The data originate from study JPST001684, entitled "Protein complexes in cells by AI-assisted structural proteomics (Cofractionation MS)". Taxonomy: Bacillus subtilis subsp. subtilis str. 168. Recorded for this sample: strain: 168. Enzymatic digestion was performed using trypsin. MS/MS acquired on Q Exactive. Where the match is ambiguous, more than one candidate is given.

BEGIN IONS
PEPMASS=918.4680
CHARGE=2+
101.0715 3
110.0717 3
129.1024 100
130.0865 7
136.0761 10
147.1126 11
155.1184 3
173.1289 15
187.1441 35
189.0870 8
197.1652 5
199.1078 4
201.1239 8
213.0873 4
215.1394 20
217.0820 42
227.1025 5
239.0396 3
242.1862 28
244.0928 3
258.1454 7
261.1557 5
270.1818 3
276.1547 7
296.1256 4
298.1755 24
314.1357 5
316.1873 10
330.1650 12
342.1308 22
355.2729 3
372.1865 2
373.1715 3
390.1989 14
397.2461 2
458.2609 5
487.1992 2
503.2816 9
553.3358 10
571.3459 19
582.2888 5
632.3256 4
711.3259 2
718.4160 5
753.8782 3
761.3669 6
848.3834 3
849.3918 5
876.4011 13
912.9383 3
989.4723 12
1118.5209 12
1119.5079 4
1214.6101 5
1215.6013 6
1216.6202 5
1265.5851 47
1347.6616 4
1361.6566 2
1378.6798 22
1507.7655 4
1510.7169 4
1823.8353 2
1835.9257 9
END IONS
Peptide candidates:
* SEIKLFEIDEELNEK	99%
Cleavages seen: 13 of 14
Residues whose order the peaks leave open: S1-E2
Assignments: {"y1 +K": 147.1126, "y2 +E": 276.1547, "y3 +N": 390.1989, "y4 +L": 503.2816, "y5 +E": 632.3256, "y6 +E": 761.3669, "y7 +D": 876.4011, "y8 +I": 989.4723, "y9 +E": 1118.5209, "y10 +F": 1265.5851, "y11 +L": 1378.6798, "y12++ +K": 753.8782, "b2 +SE": 217.0820, "b3 +I": 330.1650, "b4 +K": 458.2609, "b5 +L": 571.3459, "b6 +F": 718.4160, "y1-H2O": 129.1024, "y1-NH3": 130.0865, "y2-H2O": 258.1454, "y3-H2O": 372.1865, "y3-NH3": 373.1715, "y11-NH3": 1361.6566, "b5-H2O": 553.3358, "a2": 189.0870, "precursor": 1835.9257, "internal IK": 242.1862, "internal NE": 244.0928, "internal IKL": 355.2729}